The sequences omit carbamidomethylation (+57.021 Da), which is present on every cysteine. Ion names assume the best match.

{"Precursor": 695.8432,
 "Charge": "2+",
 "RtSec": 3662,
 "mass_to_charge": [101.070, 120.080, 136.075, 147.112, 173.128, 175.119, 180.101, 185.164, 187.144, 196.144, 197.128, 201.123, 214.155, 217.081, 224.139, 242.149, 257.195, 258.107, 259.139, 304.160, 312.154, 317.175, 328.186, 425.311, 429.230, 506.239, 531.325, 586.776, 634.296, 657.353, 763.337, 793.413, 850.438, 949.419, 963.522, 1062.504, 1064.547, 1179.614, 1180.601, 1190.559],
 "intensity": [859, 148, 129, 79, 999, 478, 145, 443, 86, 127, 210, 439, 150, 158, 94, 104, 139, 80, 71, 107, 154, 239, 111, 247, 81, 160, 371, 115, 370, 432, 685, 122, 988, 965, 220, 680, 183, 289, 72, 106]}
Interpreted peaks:
175.119	y1 +R
304.160	y2 +E
506.239	y4 +AM
634.296	y5 +Q
763.337	y6 +E
949.419	y7 +W
1062.504	y8 +L
1190.559	y9 +Q
201.123	b2 +SL
586.776	y9-H2O^2+
312.154	b3-NH3
173.128	a2
214.155	internal LQ-CO
242.149	internal LQ
258.107	internal EQ
101.070	imm Q
Putative IDs:
1) SLQLWEQAMER 99%
Elemental formula: C60H95N17O19S
Calculated monoisotopic mass: 1389.6711 Da
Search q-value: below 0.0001
Protein match: GrdX protein (HMPREF9195_00577, A0AA87NS00)
Residues: 88-98
Precursor neutral mass: 1389.672 Da
Residues the ladder does not order: S1-L2, A8-M9
Another precursor seems to contribute: VLDTIGFDAAITR, charge 2, m/z 696.38; its peaks: b3 328.186, b4 429.230, y5 531.325, y7 793.413, y8 850.438, y9 963.522

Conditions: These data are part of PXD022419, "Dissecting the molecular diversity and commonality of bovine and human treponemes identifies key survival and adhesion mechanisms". Sample details: material: cell pellet. The peptides come from proteins digested with trypsin. The instrument was Q Exactive.